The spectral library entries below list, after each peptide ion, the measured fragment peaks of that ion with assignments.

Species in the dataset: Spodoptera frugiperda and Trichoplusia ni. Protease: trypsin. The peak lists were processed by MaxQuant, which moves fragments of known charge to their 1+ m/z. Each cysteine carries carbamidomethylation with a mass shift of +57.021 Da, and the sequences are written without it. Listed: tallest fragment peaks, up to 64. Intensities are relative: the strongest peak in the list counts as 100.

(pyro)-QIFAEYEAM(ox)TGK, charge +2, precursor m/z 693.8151
120.081 [100%] = immonium F
123.236 [3%]
124.744 [3%]
129.102 [6%] = y1-H2O
157.097 [5%]
163.402 [4%]
171.113 [4%]
178.211 [18%]
184.383 [4%]
185.092 [6%]
201.086 [8%]
201.124 [8%]
216.098 [22%]
217.134 [9%]
219.851 [4%]
228.292 [5%]
245.129 [5%]
258.145 [4%]
282.109 [8%]
283.139 [6%]
300.119 [27%]
305.182 [7%] = y3
315.167 [8%]
372.193 [31%] = b3
385.255 [5%]
443.231 [6%] = b4
452.221 [6%] = y4
500.207 [19%]
535.723 [44%]
571.255 [7%]
609.259 [10%]
644.799 [8%]
652.295 [8%] = y6
700.284 [9%]
729.353 [7%]
751.369 [10%] = y7-CH4SO
752.359 [7%]
771.333 [32%]
815.359 [33%] = y7
842.395 [9%]
846.481 [6%]
870.398 [25%]
880.403 [6%] = y8-CH4SO
886.330 [5%]
913.442 [21%]
941.437 [47%]
944.404 [19%] = y8
960.528 [22%]
973.392 [17%]
1013.555 [8%]
1070.438 [40%]
1072.463 [9%]
1073.605 [31%]
1115.497 [19%]
1141.501 [9%]
1143.497 [9%]
1169.510 [9%]
1212.559 [10%]
1217.508 [20%]
1240.547 [21%]
Match confidence: 0.99

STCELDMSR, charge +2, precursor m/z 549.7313
110.072 [18%]
112.087 [5%] = immonium R-NH3
115.087 [9%]
116.017 [8%]
116.071 [74%]
119.082 [13%]
120.081 [14%]
129.066 [4%]
129.102 [46%]
130.086 [16%]
133.043 [85%] = immonium C(cam)
136.076 [25%]
143.082 [70%]
147.113 [42%]
153.066 [8%]
158.092 [13%] = y1-NH3
161.092 [56%] = a2
171.076 [23%] = b2-H2O
175.119 [54%] = y1
181.061 [6%]
185.165 [12%]
188.103 [7%]
189.087 [34%] = b2
197.128 [25%]
199.053 [8%]
199.072 [16%]
219.080 [5%] = internal MS
227.048 [7%]
229.094 [6%]
235.144 [8%]
240.098 [16%]
242.150 [68%]
244.075 [7%] = internal TC-H2O
245.124 [15%] = y2-NH3
262.085 [37%] = internal TC
262.151 [19%] = y2
272.070 [8%] = internal CE-H2O
290.080 [41%] = internal CE
292.165 [13%]
303.112 [4%]
310.176 [91%]
331.107 [19%] = b3-H2O
358.158 [8%] = internal ELD
375.179 [4%] = y3-H2O
376.164 [9%] = y3-NH3
377.219 [7%]
387.152 [5%]
393.191 [98%] = y3
403.164 [9%] = internal CEL
409.245 [17%]
480.281 [5%]
491.193 [6%] = y4-NH3
508.218 [71%] = y4
518.192 [8%] = internal CELD
533.244 [5%]
621.302 [100%] = y5
637.342 [6%]
669.404 [5%]
732.332 [20%] = y6-H2O
750.344 [80%] = y6
887.427 [6%]
892.364 [15%] = y7-H2O
893.350 [13%] = y7-NH3
910.374 [89%] = y7
Match confidence: 0.99

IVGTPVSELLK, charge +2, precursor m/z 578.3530
129.103 [2%] = y1-H2O
132.045 [1%]
136.076 [1%]
140.459 [1%]
147.113 [4%] = y1
149.046 [1%]
159.077 [2%] = internal GT
167.056 [6%]
169.134 [2%] = internal PV-CO
178.212 [8%]
185.165 [66%] = a2
186.124 [2%]
187.144 [1%]
197.128 [2%] = internal PV
213.160 [24%] = b2
239.095 [16%]
241.093 [2%]
258.146 [2%] = internal VGT
270.182 [8%] = b3
285.010 [7%]
286.010 [7%]
299.060 [23%]
326.208 [2%]
330.167 [2%] = internal SEL
350.177 [3%]
355.070 [30%]
356.070 [60%]
371.232 [5%] = b4
373.282 [5%] = y3
374.084 [2%]
393.243 [7%] = y7^2
413.203 [5%] = internal PVSE
416.038 [6%]
418.993 [2%]
419.998 [5%]
434.764 [2%] = y8-H2O^2
435.376 [1%]
502.323 [2%] = y4
526.291 [9%] = internal PVSEL
553.269 [2%]
589.358 [11%] = y5
639.369 [2%] = internal PVSELL
666.346 [5%]
688.426 [2%] = y6
767.487 [2%]
779.431 [3%]
785.320 [3%]
785.478 [74%] = y7
797.438 [2%]
886.540 [2%]
925.536 [21%] = y9-H2O
943.545 [100%] = y9
1024.630 [2%]
1042.618 [18%] = y10
Match confidence: 0.99

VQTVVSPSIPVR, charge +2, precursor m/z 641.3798
120.080 [2%]
126.971 [2%]
129.102 [4%]
130.087 [3%]
133.706 [2%]
137.526 [2%]
139.478 [3%]
142.780 [2%]
143.524 [2%]
147.113 [5%]
147.662 [3%]
173.129 [4%] = internal TV-CO
178.234 [17%]
183.151 [3%]
201.125 [4%] = internal TV
203.121 [6%]
211.108 [12%] = b2-NH3
222.872 [3%]
228.135 [23%] = b2
250.618 [3%]
258.960 [3%]
311.171 [11%] = b3-H2O
329.183 [13%] = b3
371.239 [6%] = y3
410.241 [5%] = b4-H2O
513.244 [6%]
544.287 [5%]
668.408 [25%] = y6
755.440 [63%] = y7
798.418 [5%]
854.511 [74%] = y8
953.577 [23%] = y9
1037.599 [36%] = y10-NH3
1051.508 [5%]
1054.626 [100%] = y10
Match confidence: 0.99

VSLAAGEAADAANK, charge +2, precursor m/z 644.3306
129.103 [4%] = y1-H2O
143.081 [2%] = internal AA
147.113 [2%] = y1
157.134 [5%] = internal LA-CO
159.113 [6%] = a2
169.097 [3%] = b2-H2O
173.129 [6%] = internal SL-CO
185.129 [9%] = internal LA
187.072 [2%] = internal GE
187.108 [14%] = b2
201.124 [7%] = internal SL
226.118 [2%]
244.130 [2%] = y2-NH3
246.156 [11%]
254.151 [4%] = internal SLA-H2O
256.166 [3%] = internal LAA
258.109 [8%] = internal AGE
258.145 [2%]
261.156 [11%] = y2
272.161 [17%] = internal SLA
282.181 [39%] = b3-H2O
300.192 [12%] = b3
311.171 [3%]
325.187 [6%]
326.209 [3%]
329.146 [7%] = internal AAGE
329.184 [2%]
332.193 [10%] = y3
343.198 [15%] = internal SLAA
343.236 [3%] = a4
371.231 [9%] = b4
382.216 [2%]
397.249 [3%]
400.178 [6%]
403.231 [18%] = y4
414.275 [3%] = a5
424.258 [2%] = b5-H2O
426.162 [2%]
442.267 [2%] = b5
444.173 [3%]
497.194 [3%]
511.249 [2%]
515.210 [5%]
518.258 [12%] = y5
541.229 [2%]
568.238 [3%]
586.248 [9%]
589.295 [16%] = y6
639.273 [2%]
657.287 [6%]
660.332 [28%] = y7
728.330 [2%]
771.348 [4%]
789.375 [15%] = y8
828.392 [2%] = y9-H2O
829.366 [3%] = y9-NH3
846.396 [100%] = y9
899.430 [2%] = y10-H2O
900.420 [3%]
917.433 [97%] = y10
971.446 [2%] = y11-NH3
988.471 [70%] = y11
1101.558 [14%] = y12
1188.587 [12%] = y13
Match confidence: 0.99

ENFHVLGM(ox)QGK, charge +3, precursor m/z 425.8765
120.081 [22%] = immonium F
129.102 [28%] = y1-H2O
130.086 [5%] = y1-NH3
136.075 [23%]
139.050 [7%]
147.113 [18%] = y1
159.091 [12%]
174.055 [21%]
181.061 [16%]
183.113 [6%]
185.165 [6%]
195.113 [6%]
199.108 [5%]
202.050 [23%]
204.134 [24%] = y2
209.056 [5%]
209.139 [7%]
211.109 [8%]
213.086 [5%]
226.083 [8%] = b2-H2O
226.119 [7%]
227.103 [17%]
237.134 [7%]
244.136 [6%]
257.093 [19%]
257.140 [13%]
285.135 [37%]
297.194 [6%]
313.161 [22%]
314.183 [15%] = y3-H2O
315.164 [33%] = y3-NH3
325.187 [6%]
327.170 [6%]
332.192 [34%] = y3
341.163 [7%]
384.204 [8%] = internal FHV
386.176 [7%]
387.192 [5%]
390.214 [13%]
399.151 [7%]
408.225 [7%]
409.207 [8%]
411.236 [6%] = y8-CH4SO^2
443.234 [8%] = y8^2
455.228 [5%]
464.195 [5%]
465.187 [24%]
472.251 [54%] = y5-CH4SO
482.213 [35%]
487.266 [81%]
493.183 [33%]
510.209 [100%] = b4-H2O
528.226 [6%]
536.250 [61%] = y5
581.284 [20%]
585.333 [29%] = y6-CH4SO
592.250 [26%]
608.287 [14%]
609.278 [43%] = b5-H2O
634.299 [8%]
649.335 [33%] = y6
684.406 [14%] = y7-CH4SO
748.405 [18%] = y7
779.395 [8%]
Match confidence: 0.99